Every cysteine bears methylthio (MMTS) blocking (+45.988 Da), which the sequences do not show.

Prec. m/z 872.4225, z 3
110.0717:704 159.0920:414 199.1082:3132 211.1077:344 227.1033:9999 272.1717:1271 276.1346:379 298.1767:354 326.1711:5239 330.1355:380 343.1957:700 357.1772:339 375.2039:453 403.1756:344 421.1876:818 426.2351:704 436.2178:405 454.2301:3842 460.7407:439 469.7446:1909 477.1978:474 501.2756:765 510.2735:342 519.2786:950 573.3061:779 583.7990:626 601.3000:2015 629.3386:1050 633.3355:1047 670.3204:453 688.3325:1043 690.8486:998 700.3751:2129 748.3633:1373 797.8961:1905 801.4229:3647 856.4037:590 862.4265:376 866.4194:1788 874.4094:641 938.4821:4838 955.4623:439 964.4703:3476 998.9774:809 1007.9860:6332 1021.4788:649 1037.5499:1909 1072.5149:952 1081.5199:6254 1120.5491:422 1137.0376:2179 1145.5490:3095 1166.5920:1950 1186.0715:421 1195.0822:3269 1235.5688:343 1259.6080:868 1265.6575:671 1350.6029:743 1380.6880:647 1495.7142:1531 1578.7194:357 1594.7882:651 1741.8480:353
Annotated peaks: 272.17 = y2; 501.28 = y4; 629.34 = y5; 700.38 = y6; 801.42 = y7; 938.48 = y8; 469.74 = y8^2; 1037.55 = y9; 519.28 = y9^2; 1166.59 = y10; 583.80 = y10^2; 1265.66 = y11; 633.34 = y11^2; 1380.69 = y12; 690.85 = y12^2; 1495.71 = y13; 748.36 = y13^2; 1594.79 = y14; 797.90 = y14^2; 1741.85 = y15; 964.47 = y16^2; 1007.99 = y17^2; 1081.52 = y18^2; 1145.55 = y19^2; 1195.08 = y20^2; 1259.61 = y21^2; 227.10 = b2; 326.17 = b3; 454.23 = b4; 601.30 = b5; 688.33 = b6; 874.41 = b7; 1021.48 = b8; 1120.55 = b9; 1235.57 = b10; 1350.60 = b11; 1578.72 = b13; 460.74 = y8-H2O^2; 510.27 = y9-H2O^2; 862.43 = y15-H2O^2; 955.46 = y16-H2O^2; 998.98 = y17-H2O^2; 1072.51 = y18-H2O^2; 1137.04 = y19-NH3^2; 1186.07 = y20-H2O^2; 436.22 = b4-H2O; 670.32 = b6-H2O; 856.40 = b7-H2O; 199.11 = a2; 298.18 = a3; 426.24 = a4; 573.31 = a5; 866.42 = parent-H2O^3; 276.13 = int. QF; 357.18 = int. EVQ; 375.20 = int. VQF; 403.18 = int. FSW-H2O; 421.19 = int. FSW; 477.20 = int. FVDD; 110.07 = immonium H; 159.09 = immonium W
Proposed sequence: PEVQFSWFVDDVEVHTAQTQPR
Chance of being right: 99%
Modified residues: none; Calculated monoisotopic mass: 2614.2452 Da; Backbone bonds with an ion: 19 of 21; Neutral mass: 2614.246 Da; Specificity: one end was not made by the enzyme; Order not shown by the fragments: T19-Q20, P21-R22

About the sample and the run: Digestion: trypsin. Instrument of acquisition: LTQ Orbitrap Elite.